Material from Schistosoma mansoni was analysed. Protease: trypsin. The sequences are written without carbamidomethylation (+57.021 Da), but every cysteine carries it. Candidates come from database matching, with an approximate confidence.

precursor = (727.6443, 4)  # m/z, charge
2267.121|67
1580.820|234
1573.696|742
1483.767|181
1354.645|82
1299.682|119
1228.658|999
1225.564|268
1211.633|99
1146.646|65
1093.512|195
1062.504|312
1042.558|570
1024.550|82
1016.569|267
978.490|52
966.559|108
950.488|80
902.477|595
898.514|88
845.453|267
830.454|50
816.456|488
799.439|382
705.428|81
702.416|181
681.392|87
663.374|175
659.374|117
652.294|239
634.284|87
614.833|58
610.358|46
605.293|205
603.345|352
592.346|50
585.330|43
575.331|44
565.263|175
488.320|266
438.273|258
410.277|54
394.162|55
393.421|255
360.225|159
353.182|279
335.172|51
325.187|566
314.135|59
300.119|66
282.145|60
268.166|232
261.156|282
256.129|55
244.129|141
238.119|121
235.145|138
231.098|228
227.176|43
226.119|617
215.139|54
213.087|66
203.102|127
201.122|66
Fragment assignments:
internal-PSA-H2O: 238.119
y2-NH3: 244.129
internal-PSA: 256.129
y2: 261.156
b3-H2O: 268.166
internal-PPS: 282.145
internal-PDS: 300.119
internal-DPT: 314.135
internal-PQV: 325.187
internal-PPSA: 353.182
y3: 360.225
internal-LPQV: 438.273
y4: 488.320
internal-PPSAPD: 565.263
y5-H2O: 585.330
b6-H2O: 592.346
y5: 603.345
b6: 610.358
y11^2: 614.833
internal-PQVIKD: 681.392
y6: 702.416
b7-H2O: 705.428
y7-NH3: 799.439
y7: 816.456
b9: 966.559
y9: 1016.569
b11-H2O: 1146.646
y11-NH3: 1211.633
y11: 1228.658
y12: 1299.682
y14: 1483.767
y15: 1580.820
Interpretation: ATLPQVIKDPTYPPSAPDSINVDKVNK (99%)
Mods: none
Share of listed intensity explained: 52%
Bond coverage: 13 of 26
Precursor neutral mass: 2906.548 Da
Probable second peptide in the scan: TEYCGPMIESLR (2+), giving b2 231.098, b3 394.162, y7 845.453, y8 902.477, y9 1062.504, y10 1225.564